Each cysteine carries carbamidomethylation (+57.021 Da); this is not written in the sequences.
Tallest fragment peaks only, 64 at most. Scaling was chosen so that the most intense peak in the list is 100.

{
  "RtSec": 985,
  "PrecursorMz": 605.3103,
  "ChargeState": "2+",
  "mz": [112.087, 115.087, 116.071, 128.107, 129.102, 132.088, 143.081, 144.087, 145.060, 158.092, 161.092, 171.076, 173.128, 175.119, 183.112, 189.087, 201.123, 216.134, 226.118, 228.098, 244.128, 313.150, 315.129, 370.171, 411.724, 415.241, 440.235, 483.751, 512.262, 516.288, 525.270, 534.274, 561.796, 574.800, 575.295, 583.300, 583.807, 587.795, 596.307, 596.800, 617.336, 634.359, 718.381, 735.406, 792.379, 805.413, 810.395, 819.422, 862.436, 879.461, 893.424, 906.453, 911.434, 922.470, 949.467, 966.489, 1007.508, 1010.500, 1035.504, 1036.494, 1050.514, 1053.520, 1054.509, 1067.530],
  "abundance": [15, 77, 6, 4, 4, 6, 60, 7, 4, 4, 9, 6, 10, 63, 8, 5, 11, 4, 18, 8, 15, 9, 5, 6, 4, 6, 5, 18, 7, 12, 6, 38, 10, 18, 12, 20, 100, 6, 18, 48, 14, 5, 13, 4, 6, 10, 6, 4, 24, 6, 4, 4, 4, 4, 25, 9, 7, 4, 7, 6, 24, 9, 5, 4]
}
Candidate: [Carbamyl]-VTSGSTTTTRR
ID confidence: 0.90
Molecular formula: C46H84N18O20; From protein: Fibrinogen alpha chain (FGA, P02671); Residues: 449-459; Species: Homo sapiens; Neutral mass: 1208.606 Da; Order taken from the database: T7-R10
What each peak is: 115.09 -> a1 | 175.12 -> y1 | 143.08 -> b1 | 596.80 -> precursor-17^2 | 534.27 -> y10^2 | 949.47 -> y9-17 | 862.44 -> y8-17 | 1050.51 -> y10-17 | 483.75 -> y9^2 | 596.31 -> precursor-18^2 | 226.12 -> b2-18 | 112.09 -> immonium R-17 | 244.13 -> b2 | 617.34 -> y5-17 | 718.38 -> y6-17 | 516.29 -> y4-17 | 805.41 -> y7-17 | 966.49 -> y9 | 313.15 -> b3-18 | 161.09 -> int TS-28 | 1007.51 -> a10 | 1035.50 -> b10 | 415.24 -> y3-17 | 370.17 -> b4-18 | 171.08 -> int TS-18 | 879.46 -> y8 | 525.27 -> y10-18^2 | 440.24 -> y8^2 | 189.09 -> int TS | 634.36 -> y5 | 145.06 -> int SG | 735.41 -> y6 | 158.09 -> y1-17 | 411.72 -> y7^2 | 216.13 -> a2

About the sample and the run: Organisms in this study: Mycobacterium tuberculosis and Homo sapiens. Sample details: material: blood plasma; extract: FASP tryptic digest. Cleaved with trypsin. Acquired on Q Exactive with HCD.